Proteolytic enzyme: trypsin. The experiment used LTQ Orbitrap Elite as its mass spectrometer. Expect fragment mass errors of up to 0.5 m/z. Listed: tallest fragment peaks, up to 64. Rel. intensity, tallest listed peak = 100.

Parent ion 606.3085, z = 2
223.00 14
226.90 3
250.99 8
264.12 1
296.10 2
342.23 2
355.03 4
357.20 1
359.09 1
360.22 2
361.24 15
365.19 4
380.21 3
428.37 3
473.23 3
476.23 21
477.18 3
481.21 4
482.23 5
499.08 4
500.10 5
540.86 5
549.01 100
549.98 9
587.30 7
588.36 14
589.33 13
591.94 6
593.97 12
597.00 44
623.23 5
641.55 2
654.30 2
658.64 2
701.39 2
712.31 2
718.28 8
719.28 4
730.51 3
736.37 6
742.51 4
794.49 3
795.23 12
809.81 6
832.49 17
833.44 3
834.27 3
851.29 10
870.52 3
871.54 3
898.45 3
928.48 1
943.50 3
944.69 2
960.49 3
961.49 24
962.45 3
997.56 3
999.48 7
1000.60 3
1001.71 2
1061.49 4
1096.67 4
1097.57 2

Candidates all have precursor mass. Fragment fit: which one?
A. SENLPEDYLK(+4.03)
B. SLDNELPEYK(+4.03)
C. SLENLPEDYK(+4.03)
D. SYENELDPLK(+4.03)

SYENELDPLK(+4.03) (D). b and y ions with a match: 3 for A, 2 for B, 3 for C and 14 for D.

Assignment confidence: 0.99
What each peak is: y3 = 361.24; y4 = 476.23; y5 = 589.33; y7 = 832.49; y8 = 961.49; y8++ = 481.21; b2 = 250.99; b3 = 380.21; b5 = 623.23; b6 = 736.37; b7 = 851.29; b9 = 1061.49; y6-NH3 = 701.39; y8-H2O = 943.50; b7-NH3 = 834.27; a2 = 223.00; b6-H2O or y6 = 718.28; precursor-H2O++ = 597.00; y8 isotope = 962.45